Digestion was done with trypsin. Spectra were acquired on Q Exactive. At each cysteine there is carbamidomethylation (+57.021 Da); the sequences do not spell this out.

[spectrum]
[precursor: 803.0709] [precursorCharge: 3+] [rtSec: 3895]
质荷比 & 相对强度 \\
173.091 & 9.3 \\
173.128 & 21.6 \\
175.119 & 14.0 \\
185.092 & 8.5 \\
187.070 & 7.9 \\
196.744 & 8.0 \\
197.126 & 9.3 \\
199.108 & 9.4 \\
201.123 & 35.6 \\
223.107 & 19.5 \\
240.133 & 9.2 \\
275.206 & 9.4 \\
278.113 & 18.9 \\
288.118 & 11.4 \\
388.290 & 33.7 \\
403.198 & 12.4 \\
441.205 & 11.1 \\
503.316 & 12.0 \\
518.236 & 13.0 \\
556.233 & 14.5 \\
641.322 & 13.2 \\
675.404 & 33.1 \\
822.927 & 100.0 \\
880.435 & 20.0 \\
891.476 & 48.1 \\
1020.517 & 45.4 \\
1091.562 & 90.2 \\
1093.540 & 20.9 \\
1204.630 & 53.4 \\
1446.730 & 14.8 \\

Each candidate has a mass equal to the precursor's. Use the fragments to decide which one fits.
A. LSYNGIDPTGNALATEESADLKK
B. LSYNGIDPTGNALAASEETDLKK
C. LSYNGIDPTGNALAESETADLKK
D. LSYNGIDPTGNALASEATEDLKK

Which one? C, LSYNGIDPTGNALAESETADLKK.

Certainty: 0.99
Peak assignments: 275.206 y2; 388.290 y3; 503.316 y4; 675.404 y6; 891.476 y8; 1020.517 y9; 1091.562 y10; 1204.630 y11; 1446.730 y14; 822.927 y16²⁺; 880.435 y17²⁺; 201.123 b2; 173.128 a2; 173.091 int. TA; 187.070 int. AD; 199.108 int. PT; 278.113 int. YN; 288.118 int. AES; 441.205 int. PTGNA